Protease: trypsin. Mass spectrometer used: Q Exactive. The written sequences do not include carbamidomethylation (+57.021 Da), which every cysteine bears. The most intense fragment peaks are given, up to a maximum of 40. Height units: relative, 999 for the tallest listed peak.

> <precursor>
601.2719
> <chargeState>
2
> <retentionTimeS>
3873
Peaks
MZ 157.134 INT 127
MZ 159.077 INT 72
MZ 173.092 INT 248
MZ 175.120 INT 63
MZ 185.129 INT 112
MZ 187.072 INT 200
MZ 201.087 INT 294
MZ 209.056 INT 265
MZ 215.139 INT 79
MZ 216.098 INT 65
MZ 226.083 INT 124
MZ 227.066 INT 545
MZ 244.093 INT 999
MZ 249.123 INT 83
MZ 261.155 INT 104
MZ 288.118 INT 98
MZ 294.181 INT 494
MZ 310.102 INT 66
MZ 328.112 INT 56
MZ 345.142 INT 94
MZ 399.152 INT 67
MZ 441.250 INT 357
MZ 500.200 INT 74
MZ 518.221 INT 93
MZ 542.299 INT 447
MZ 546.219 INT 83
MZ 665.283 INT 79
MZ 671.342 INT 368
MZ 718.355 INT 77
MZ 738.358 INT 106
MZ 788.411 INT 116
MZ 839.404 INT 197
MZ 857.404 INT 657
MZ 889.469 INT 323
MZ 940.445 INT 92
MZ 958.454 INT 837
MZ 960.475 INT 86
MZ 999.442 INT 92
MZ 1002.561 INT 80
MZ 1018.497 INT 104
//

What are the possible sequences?
DQTGEETFFK - near certain, 99%

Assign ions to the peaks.
y2 (294.18) | y3 (441.25) | y4 (542.30) | y5 (671.34) | y7 (857.40) | y8 (958.45) | b2 (244.09) | b3 (345.14) | y7-H2O (839.40) | y8-H2O (940.45) | b2-H2O (226.08) | b2-NH3 (227.07) | b3-NH3 (328.11) | a2 (216.10) | internal-TG (159.08) | internal-GE (187.07) | internal-TF (249.12) | internal-TGE (288.12)

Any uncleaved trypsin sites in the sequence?
None.

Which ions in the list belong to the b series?
b2 and b3.